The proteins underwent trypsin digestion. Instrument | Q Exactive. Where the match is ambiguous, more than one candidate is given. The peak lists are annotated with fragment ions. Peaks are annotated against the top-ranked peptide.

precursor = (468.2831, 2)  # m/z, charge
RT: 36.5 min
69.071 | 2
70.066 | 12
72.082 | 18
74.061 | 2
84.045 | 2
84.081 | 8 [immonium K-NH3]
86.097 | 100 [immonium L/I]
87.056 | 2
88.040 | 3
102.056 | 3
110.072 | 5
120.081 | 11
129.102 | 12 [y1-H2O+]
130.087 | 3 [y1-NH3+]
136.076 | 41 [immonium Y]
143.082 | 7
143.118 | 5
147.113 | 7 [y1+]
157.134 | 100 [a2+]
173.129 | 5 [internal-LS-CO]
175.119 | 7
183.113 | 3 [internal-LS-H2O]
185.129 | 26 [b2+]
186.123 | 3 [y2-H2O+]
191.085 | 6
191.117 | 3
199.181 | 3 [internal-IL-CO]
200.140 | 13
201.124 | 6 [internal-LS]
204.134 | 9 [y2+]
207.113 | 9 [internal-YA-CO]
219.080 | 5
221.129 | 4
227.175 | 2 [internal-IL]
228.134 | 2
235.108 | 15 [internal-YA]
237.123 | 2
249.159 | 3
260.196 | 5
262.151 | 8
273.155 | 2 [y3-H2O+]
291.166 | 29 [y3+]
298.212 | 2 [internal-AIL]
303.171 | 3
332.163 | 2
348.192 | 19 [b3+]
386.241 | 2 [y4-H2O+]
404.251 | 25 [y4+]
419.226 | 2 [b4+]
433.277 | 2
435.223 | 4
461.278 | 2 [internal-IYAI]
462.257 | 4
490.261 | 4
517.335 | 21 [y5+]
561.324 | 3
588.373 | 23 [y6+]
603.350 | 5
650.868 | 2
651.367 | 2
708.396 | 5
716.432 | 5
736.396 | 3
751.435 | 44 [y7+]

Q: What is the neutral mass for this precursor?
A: The m/z less the proton mass (1.00728), all multiplied by 2, is 934.552 Da.

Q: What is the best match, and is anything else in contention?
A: AIYAILSGK (prob. 99%)

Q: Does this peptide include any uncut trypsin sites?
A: The peptide contains none.

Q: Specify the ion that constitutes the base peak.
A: The ion observed at m/z 86.097 is immonium L/I. It represents the immonium ion of leucine or isoleucine.

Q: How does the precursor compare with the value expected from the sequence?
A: Calc. m/z 468.2817, error +3.1 ppm.

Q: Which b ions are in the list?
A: b2, b3 and b4.